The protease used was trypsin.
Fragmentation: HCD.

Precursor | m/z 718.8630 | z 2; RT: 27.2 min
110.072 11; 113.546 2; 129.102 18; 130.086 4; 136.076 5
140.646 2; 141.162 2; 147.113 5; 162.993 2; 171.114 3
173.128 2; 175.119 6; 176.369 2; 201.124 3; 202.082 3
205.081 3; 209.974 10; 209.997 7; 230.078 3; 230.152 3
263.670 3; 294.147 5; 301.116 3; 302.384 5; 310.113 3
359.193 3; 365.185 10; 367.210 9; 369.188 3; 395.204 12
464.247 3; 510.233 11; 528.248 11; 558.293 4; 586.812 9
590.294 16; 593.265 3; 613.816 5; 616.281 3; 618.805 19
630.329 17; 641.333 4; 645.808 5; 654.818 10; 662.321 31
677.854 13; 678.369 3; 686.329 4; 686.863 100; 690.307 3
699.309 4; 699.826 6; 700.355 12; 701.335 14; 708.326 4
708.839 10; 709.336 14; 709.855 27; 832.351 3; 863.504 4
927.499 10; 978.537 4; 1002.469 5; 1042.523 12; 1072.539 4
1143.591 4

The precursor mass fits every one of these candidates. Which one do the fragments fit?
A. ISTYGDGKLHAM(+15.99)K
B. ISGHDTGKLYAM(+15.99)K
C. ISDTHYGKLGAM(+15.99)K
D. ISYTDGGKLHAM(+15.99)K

B

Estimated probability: 0.99
Ions assigned: y1+ = 147.113; y2+ = 294.147; y3+ = 365.185; y4+ = 528.248; y5+ = 641.333; y8+ = 927.499; y8++ = 464.247; y9+ = 1042.523; y10++ = 590.294; y11++ = 618.805; y12++ = 662.321; b2+ = 201.124; b4+ = 395.204; b5+ = 510.233; b10+ = 1072.539; b12++ = 645.808; y1-H2O+ = 129.102; y1-NH3+ = 130.086; y10-CH4SO++ = 558.293; b6-H2O+ = 593.265; a2+ = 173.128; a3+ = 230.152; a4+ = 367.210; prec-CH4SO++ = 686.863; prec-H2O++ = 709.855; internal GHD = 310.113; imm H = 110.072; imm Y = 136.076